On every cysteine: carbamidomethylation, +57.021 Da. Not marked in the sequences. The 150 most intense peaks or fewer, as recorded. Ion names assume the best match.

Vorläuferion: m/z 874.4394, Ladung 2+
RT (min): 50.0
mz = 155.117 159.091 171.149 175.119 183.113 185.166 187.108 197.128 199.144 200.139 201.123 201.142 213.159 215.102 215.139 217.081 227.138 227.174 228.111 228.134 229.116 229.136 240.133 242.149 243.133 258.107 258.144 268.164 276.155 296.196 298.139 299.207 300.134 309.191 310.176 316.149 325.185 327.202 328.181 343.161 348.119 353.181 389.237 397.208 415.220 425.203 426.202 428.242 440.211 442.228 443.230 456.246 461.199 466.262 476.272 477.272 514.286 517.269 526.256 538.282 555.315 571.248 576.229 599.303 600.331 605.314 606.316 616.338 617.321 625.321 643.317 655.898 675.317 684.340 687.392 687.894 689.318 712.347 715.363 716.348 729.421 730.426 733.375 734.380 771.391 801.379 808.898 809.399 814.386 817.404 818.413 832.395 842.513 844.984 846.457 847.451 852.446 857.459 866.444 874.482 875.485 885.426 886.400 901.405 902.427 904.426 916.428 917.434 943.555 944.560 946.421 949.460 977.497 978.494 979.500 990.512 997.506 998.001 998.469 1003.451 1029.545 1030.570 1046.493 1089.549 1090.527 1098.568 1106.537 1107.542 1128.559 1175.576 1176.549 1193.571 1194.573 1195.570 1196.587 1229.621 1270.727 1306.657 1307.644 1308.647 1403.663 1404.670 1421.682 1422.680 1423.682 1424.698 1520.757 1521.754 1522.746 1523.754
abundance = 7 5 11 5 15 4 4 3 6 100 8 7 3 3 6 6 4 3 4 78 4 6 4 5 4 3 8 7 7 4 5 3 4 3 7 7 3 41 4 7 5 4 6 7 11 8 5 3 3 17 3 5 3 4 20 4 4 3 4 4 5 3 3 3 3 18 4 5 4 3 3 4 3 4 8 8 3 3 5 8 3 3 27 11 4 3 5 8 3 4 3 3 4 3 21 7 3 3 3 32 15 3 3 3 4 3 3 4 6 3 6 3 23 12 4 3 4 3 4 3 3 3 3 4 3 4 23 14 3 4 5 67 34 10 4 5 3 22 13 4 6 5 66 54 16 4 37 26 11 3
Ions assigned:
- 276.16: y2 +EK
- 389.24: y3 +I
- 476.27: y4 +S
- 605.31: y5 +E
- 733.38: y6 +Q
- 846.46: y7 +I
- 977.50: y8 +M
- 1106.54: y9 +E
- 1193.57: y10 +S
- 1306.66: y11 +L
- 1421.68: y12 +D
- 1520.76: y13 +V
- 228.13: b2 +NL
- 327.20: b3 +V
- 442.23: b4 +D
- 555.32: b5 +L
- 771.39: b7 +SE
- 902.43: b8 +M
- 258.14: y2-18
- 715.36: y6-18
- 716.35: y6-17
- 415.22: y7-17^2
- 1176.55: y10-17
- 1403.66: y12-18
- 309.19: b3-18
- 310.18: b3-17
- 425.20: b4-17
- 538.28: b5-17
- 625.32: b6-17
- 997.51: b9-18
- 200.14: a2
- 299.21: a3
- 183.11: internal LS-18
- 185.17: internal LV-28
- 187.11: internal VD-28
- 201.12: internal LS
- 213.16: internal LV
- 215.10: internal VD
- 215.14: internal IE-28
- 217.08: internal SE
- 229.12: internal DL
- 242.15: internal IQ
- 243.13: internal IE
- 258.11: internal QE
- 298.14: internal DLS-18
- 316.15: internal DLS
- 348.12: internal SEM
- 201.14: a2 M+1
- 229.14: b2 M+1
- 443.23: b4 M+1
- 477.27: y4 M+1
- 606.32: y5 M+1
- 734.38: y6 M+1
- 978.49: y8 M+1
- 979.50: y8 M+2
- 1107.54: y9 M+1
- 1194.57: y10 M+1
- 1195.57: y10 M+2
- 1404.67: y12-18 M+1
- 1422.68: y12 M+1
- 1423.68: y12 M+2
- 1521.75: y13 M+1
- 1522.75: y13 M+2
- 1523.75: y13 M+3
Proposed peptides:
1) NLVDLSEMIQESIEK	almost certain
Modifications: none
Chemical formula: C74H126N18O28S
Calculated monoisotopic mass: 1746.8710 Da
Error: -3.8 ppm
Backbone bonds with an ion: 12 of 14
Residues the ladder does not order: N1-L2, E14-K15

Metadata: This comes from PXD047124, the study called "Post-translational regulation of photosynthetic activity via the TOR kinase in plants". The sample material stems from Nicotiana benthamiana. Proteolysis was carried out with trypsin. Spectra were recorded on Q Exactive using HCD fragmentation.